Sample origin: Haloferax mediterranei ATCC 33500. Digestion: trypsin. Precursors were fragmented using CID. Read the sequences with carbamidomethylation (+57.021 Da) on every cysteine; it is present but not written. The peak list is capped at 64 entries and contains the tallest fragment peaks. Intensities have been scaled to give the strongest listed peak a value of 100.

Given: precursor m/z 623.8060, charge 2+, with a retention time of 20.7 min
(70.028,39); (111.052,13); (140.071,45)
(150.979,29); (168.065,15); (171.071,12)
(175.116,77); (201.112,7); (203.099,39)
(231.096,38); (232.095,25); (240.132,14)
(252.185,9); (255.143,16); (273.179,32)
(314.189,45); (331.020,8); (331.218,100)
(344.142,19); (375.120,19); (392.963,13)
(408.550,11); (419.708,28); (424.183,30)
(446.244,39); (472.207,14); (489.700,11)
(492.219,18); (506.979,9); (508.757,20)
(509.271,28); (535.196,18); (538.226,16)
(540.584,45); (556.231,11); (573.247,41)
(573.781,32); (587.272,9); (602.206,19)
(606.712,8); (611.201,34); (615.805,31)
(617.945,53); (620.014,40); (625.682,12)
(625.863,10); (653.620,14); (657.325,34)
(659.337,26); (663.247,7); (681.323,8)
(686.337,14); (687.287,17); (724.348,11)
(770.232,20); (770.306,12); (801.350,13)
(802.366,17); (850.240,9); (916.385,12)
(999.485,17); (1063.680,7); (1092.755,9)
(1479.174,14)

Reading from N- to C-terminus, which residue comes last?
Arginine, symbol R.

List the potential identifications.
TEVNELDDRR (prob. 99%)

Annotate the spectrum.
y1 = 175.116; a2 = 203.099; b2 = 231.096; y2-NH3 = 314.189; y2 = 331.218; LDD internal = 344.142; y3 = 446.244; y8(2+) = 508.757; b5 = 573.247; y5-NH3 = 657.325; b6 = 686.337; b7 = 801.350; b8 = 916.385; y8-NH3 = 999.485

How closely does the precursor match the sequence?
The calculated m/z equals 623.8047; accordingly, the error equals +2.0 ppm.

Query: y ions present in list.
y1, y2, y3 and y8.